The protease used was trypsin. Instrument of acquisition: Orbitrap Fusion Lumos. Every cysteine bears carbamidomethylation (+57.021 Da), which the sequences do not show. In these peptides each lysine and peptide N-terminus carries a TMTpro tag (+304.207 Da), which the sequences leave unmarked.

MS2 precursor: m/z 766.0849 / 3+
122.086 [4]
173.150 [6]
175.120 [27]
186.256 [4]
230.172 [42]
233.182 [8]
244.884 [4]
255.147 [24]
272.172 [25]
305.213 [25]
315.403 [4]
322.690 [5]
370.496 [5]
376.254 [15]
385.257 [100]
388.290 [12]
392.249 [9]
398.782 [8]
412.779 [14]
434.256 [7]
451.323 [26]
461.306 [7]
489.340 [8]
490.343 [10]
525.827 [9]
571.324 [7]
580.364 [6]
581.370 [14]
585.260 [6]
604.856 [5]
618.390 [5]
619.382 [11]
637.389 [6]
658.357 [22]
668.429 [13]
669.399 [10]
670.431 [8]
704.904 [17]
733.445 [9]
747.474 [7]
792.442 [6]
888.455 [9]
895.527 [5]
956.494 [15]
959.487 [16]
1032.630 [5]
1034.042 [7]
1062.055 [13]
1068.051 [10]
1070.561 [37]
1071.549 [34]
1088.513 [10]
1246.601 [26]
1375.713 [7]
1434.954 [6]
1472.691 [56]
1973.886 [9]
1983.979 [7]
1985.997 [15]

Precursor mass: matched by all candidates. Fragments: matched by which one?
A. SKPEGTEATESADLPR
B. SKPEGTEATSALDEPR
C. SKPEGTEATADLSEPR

A = SKPEGTEATESADLPR. Matching the b and y ions to the spectrum gives 17 for A, 13 for B and 13 for C.

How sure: near certain
Peak assignments: 175.120 [y1], 255.147 [y2-NH3], 272.172 [y2], 305.213 [cleaved tag], 385.257 [y3], 392.249 [b1], 412.779 [b2(2+)], 461.306 [b3(2+)], 525.827 [b4(2+)], 571.324 [y5], 604.856 [b6(2+)], 658.357 [y6], 704.904 [b8(2+)], 888.455 [y8], 956.494 [b13(2+)], 959.487 [y9], 1032.630 [b4-H2O], 1088.513 [y10], 1246.601 [y12], 1472.691 [y14]